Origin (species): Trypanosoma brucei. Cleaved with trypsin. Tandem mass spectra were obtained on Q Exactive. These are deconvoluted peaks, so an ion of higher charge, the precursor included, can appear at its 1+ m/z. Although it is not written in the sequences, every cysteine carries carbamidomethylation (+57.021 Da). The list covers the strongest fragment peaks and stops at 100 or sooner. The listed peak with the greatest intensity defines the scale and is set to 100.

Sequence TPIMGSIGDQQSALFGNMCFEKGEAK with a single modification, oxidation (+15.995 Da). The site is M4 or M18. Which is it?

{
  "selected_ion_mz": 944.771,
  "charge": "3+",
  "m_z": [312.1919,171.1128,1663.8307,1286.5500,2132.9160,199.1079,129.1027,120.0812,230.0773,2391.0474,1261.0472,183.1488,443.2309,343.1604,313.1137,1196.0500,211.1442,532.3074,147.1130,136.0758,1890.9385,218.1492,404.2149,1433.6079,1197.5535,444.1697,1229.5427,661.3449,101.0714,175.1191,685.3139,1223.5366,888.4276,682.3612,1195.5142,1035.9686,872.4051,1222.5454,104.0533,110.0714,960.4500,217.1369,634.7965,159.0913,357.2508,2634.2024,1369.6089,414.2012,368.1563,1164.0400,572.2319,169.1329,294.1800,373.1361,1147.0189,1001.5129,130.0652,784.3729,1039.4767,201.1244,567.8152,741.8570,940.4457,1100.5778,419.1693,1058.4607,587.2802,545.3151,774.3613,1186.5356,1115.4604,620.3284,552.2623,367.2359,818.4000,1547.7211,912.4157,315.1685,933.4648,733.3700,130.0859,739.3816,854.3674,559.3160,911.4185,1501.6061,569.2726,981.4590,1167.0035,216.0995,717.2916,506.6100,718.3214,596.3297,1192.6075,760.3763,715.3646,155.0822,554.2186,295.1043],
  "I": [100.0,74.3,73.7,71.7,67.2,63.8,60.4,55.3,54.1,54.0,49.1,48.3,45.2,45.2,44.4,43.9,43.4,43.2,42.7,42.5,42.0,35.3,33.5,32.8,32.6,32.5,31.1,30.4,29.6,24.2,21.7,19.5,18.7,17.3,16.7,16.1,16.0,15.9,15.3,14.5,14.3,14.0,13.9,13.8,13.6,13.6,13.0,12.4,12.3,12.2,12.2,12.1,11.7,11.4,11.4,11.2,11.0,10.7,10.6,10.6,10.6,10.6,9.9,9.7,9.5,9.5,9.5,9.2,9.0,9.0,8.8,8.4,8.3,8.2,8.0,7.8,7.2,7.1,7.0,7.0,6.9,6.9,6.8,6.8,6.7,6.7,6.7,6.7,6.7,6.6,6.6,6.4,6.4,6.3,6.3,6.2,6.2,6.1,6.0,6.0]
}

Modified at M18: TPIMGSIGDQQSALFGNM[Oxidation]CFEKGEAK. Evidence: b4 at 443.2309, y11 at 1286.5500 and y19 at 2132.9160. Fits M18. Does not fit M4.

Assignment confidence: 0.99
Annotation:
101.07 immonium Q
104.05 immonium M
120.08 immonium F
129.10 y1-H2O
130.09 y1-NH3
147.11 y1
171.11 a2
183.15 internal PI-CO
199.11 b2
201.12 y2-NH3
211.14 internal PI
218.15 y2
294.18 b3-H2O
312.19 b3
404.21 y4
443.23 b4
532.31 y5
569.27 b6-H2O
587.28 b6
661.34 y6
682.36 b7-H2O
739.38 b8-H2O
872.41 b9
1058.46 y19-NH3^2
1186.54 y22-H2O^2
1197.55 b12-H2O
1222.55 y11-CH4SO
1229.54 y10
1261.05 y23^2
1286.55 y11
1369.61 y12-CH4SO
1433.61 y12
2132.92 y19
2634.20 y24